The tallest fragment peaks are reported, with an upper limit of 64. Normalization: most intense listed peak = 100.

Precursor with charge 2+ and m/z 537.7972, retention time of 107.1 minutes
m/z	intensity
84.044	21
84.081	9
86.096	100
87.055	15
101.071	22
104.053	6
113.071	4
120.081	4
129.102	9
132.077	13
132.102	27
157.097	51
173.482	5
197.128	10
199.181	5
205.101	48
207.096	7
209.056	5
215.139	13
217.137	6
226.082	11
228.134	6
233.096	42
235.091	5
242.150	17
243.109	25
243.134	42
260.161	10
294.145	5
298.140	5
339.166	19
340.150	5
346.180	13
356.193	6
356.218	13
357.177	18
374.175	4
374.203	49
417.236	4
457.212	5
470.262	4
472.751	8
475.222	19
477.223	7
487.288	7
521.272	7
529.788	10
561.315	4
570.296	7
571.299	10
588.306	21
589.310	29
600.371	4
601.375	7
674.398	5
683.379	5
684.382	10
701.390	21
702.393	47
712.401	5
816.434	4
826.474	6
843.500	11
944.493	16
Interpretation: TMLELLNQL
Probability: 70%
Competing matches: TMLELINQL (25%)
Mass alone cannot separate the I and L versions.
Measured neutral mass: 1073.580 Da
Marked peaks for the leading candidate: y1 132.102, y2 260.161, y3 374.203, y4 487.288, y5 600.371, b2 233.096, b3 346.180, b4 475.222, b5 588.306, b6 701.390, y2-H2O 242.150, y2-NH3 243.134, y3-H2O 356.193, y3-NH3 357.177, y4-NH3 470.262, b4-H2O 457.212, b5-H2O 570.296, b6-H2O 683.379, a2 205.101, internal-LN 228.134, internal-NQ 243.109, internal-LEL 356.218, internal-MLE 374.175, immonium E-H2O 84.044, immonium L/I 86.096, immonium N 87.055, immonium Q 101.071, immonium M 104.053

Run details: Derived from Homo sapiens. The sample: run type: fraction series; strain: SK-N-MC expressing HLA-A*02:01; material: cells; health: Ewing sarcoma; treatment: interferon gamma; dose: 100 IU/mL; time: 24 h; extract: HLA class I peptides (bb7.2 immunoprecipitation); fraction: 9. Undigested sample; no protease applied. For these measurements the instrument was Orbitrap Fusion and fragmentation was done by HCD.